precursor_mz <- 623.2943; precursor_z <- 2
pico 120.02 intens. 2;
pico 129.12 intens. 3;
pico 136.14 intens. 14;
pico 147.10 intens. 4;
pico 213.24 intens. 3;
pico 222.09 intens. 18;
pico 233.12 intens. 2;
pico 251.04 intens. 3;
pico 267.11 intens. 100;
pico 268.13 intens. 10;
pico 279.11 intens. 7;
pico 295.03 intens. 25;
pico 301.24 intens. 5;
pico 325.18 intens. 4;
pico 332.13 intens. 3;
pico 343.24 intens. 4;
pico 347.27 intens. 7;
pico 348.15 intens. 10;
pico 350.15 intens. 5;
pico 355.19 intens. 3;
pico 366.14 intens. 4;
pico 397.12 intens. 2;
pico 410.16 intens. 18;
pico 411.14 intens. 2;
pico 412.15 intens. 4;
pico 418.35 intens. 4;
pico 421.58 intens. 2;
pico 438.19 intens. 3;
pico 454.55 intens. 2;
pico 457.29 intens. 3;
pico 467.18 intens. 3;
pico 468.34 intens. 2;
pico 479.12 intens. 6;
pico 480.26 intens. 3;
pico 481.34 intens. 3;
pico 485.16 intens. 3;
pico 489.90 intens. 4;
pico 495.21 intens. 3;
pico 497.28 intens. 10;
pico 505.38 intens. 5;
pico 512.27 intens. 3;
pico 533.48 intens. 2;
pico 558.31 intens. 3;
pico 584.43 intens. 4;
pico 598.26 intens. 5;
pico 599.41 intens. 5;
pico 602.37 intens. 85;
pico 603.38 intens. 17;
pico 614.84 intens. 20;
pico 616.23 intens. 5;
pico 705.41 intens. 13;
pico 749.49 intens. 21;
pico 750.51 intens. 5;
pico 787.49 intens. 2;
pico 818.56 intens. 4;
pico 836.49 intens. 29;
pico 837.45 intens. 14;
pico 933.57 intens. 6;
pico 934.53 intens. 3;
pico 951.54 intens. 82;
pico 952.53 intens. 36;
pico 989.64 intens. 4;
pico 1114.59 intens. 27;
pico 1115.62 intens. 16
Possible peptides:
1) MYDSFPSASLK: 0.99
PTMs: none; Matched intensity: 75%; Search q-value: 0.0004; Source protein: Mannosyl-glycoprotein endo-beta-N-acetylglucosamidase (Ccel_1562, B8I2C1); Residues the ladder does not order: S9-L10
Fragment assignments:
m/z 129.12: y1-H2O
m/z 136.14: immonium Y
m/z 147.10: y1
m/z 267.11: a2
m/z 295.03: b2
m/z 347.27: y3
m/z 410.16: b3
m/z 411.14: b3 iso1
m/z 418.35: y4
m/z 479.12: b4-H2O
m/z 497.28: b4
m/z 505.38: y5
m/z 584.43: y6-H2O
m/z 602.37: y6
m/z 603.38: y6 iso1
m/z 749.49: y7
m/z 750.51: y7 iso1
m/z 818.56: y8-H2O
m/z 836.49: y8
m/z 837.45: y8 iso1
m/z 933.57: y9-H2O
m/z 951.54: y9
m/z 952.53: y9 iso1
m/z 1114.59: y10
m/z 1115.62: y10 iso1

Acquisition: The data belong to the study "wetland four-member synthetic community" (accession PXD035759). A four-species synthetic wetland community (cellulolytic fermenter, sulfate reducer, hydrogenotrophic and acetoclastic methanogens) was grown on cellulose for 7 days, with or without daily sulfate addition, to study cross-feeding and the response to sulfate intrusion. Recorded for this sample: organism: Ruminiclostridium cellulolyticum + Desulfovibrio vulgaris + Methanospirillum hungatei + Methanosaeta concilii; strain: H10 + Hildenborough + JF-1 + GP6; material: cells (quad-culture cell pellet); medium: modified VM medium with 10 g/L cellulose. Cleaved with trypsin. Instrument: LTQ Orbitrap Elite, HCD. Fragments were measured at unit resolution, so match them within 0.5 m/z.